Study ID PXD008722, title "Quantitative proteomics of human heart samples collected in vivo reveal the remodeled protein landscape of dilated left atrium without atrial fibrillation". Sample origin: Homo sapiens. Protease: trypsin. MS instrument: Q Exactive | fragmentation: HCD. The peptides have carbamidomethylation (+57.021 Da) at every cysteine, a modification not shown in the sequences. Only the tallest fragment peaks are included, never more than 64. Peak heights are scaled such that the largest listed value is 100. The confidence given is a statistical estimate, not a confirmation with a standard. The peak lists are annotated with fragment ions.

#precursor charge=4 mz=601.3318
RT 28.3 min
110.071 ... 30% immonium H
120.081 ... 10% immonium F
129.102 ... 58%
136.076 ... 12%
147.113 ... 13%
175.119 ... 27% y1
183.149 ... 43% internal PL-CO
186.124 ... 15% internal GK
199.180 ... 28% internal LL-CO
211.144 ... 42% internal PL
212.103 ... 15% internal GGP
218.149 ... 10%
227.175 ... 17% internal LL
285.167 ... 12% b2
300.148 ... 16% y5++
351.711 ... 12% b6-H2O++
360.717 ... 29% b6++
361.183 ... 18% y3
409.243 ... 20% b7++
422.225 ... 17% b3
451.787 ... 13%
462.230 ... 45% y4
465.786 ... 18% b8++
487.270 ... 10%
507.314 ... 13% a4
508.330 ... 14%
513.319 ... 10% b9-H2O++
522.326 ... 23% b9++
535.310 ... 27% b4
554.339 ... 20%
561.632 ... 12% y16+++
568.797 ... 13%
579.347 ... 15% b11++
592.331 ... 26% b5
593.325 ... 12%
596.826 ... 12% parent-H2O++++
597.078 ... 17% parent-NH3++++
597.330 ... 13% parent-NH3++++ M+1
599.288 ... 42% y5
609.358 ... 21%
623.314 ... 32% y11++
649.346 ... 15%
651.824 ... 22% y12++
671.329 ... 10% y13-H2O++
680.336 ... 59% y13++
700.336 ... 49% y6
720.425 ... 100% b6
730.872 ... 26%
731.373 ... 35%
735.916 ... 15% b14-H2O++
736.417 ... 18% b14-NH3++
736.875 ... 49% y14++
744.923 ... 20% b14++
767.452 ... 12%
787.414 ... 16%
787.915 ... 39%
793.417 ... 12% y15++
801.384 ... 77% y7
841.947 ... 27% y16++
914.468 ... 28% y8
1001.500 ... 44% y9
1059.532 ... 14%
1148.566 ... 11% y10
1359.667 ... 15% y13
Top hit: QRHIGKPLLGGPFSLTTHTGER (0.95)
Mods: none
Molecular formula: C106H172N34O30
Mass error: +0.1 ppm
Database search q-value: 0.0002
Source protein: Protein SCO1 homolog, mitochondrial (SCO1, O75880)
Protein positions: 128-149
Taxon: Homo sapiens